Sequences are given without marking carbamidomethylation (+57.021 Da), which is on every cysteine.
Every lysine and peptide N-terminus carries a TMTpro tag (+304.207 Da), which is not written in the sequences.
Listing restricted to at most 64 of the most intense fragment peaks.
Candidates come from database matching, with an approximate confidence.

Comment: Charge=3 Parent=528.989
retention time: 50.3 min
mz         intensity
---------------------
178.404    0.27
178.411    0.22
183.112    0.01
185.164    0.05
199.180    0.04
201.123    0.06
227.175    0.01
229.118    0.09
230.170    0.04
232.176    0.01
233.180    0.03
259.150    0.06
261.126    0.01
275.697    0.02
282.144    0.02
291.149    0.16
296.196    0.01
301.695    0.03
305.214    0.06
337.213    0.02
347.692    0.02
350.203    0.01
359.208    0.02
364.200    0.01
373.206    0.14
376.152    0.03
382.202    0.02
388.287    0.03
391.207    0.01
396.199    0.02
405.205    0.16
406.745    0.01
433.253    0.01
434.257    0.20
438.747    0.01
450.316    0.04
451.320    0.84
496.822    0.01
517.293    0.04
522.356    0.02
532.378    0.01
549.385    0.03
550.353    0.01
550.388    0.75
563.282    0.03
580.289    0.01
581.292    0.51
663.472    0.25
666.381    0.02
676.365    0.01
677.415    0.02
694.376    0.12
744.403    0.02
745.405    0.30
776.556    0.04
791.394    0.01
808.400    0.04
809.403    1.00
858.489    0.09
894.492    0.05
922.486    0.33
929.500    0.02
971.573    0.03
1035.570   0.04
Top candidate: EM[+15.9949]LDILVK (99%)
Mods: oxidation on M2; Elemental formula: C59[13C]14H127N11[15N]4O20S; Monoisotopic mass: 1583.9454 Da; Intensity explained: 75%; Backbone bonds with an ion: 7 of 7; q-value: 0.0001; From protein: Rho GTPase-activating protein 10 (ARHGAP10, A1A4S6); Location: 508-515; Protein's organism: Homo sapiens; Observed mass: 1583.945 Da; Stretches of unproven order: none
Ions assigned: 451.320 [y1], 550.388 [y2], 275.697 [y2++], 663.472 [y3], 776.556 [y4], 434.257 [b1], 581.292 [b2], 694.376 [b3], 809.403 [b4], 922.486 [b5], 1035.570 [b6], 532.378 [y2-H2O], 517.293 [b2-CH4SO], 563.282 [b2-H2O], 676.365 [b3-H2O], 745.405 [b4-CH4SO], 791.394 [b4-H2O], 858.489 [b5-CH4SO], 971.573 [b6-CH4SO], 666.381 [a3], 894.492 [a5], 199.180 [int. IL-CO], 201.123 [int. LD-CO], 227.175 [int. IL], 229.118 [int. LD], 261.126 [int. M[+15.9949]L], 376.152 [int. M[+15.9949]LD], 305.214 [intact tag]

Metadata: Source organism: Homo sapiens. Protease: trypsin. For these measurements the instrument was Orbitrap Fusion Lumos and fragmentation was done by HCD.